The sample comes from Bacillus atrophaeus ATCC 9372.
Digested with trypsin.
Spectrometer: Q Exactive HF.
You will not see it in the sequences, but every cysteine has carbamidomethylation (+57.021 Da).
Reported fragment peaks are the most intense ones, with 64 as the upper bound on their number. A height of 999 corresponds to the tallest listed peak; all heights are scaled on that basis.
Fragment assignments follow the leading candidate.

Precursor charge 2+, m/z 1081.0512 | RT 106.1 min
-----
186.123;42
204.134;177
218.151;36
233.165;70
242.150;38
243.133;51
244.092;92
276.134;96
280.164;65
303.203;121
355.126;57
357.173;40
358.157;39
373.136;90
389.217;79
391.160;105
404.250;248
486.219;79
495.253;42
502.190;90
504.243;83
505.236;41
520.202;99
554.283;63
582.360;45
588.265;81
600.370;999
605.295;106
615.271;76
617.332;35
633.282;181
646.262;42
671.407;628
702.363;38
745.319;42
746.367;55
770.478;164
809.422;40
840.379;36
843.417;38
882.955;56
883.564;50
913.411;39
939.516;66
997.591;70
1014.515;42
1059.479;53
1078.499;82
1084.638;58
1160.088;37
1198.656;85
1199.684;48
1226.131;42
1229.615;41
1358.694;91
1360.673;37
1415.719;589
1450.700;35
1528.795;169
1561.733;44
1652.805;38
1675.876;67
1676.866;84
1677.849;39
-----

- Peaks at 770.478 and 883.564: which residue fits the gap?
  The distance between the peaks is 113.086, which fits the residue mass of leucine or isoleucine (L/I), 113.084.

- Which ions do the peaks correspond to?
  y2-H2O at 186.123, y2 at 204.134, b2 at 243.133, internal-DGA at 244.092, internal-GAF at 276.134, y3 at 303.203, b3 at 358.157, internal-EDGA at 373.136, internal-GAFI at 389.217, internal-DGAF at 391.160, y4 at 404.250, b5 at 486.219, y6-H2O at 582.360, y6 at 600.370, a6 at 605.295, b6-H2O at 615.271, b6 at 633.282, y7 at 671.407, b7 at 746.367, y8 at 770.478, y9 at 883.564, y10 at 997.591, y11 at 1084.638, y12 at 1198.656, y13 at 1358.694, y14 at 1415.719, y15 at 1528.795, b15 at 1561.733, y16 at 1675.876, y16 M+1 at 1676.866

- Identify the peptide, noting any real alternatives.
  IEDGAFIGCNSNLVAPVTVGK
ID confidence: 99%

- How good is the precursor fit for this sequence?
  The expected m/z is 1081.0515, making the error -0.3 ppm.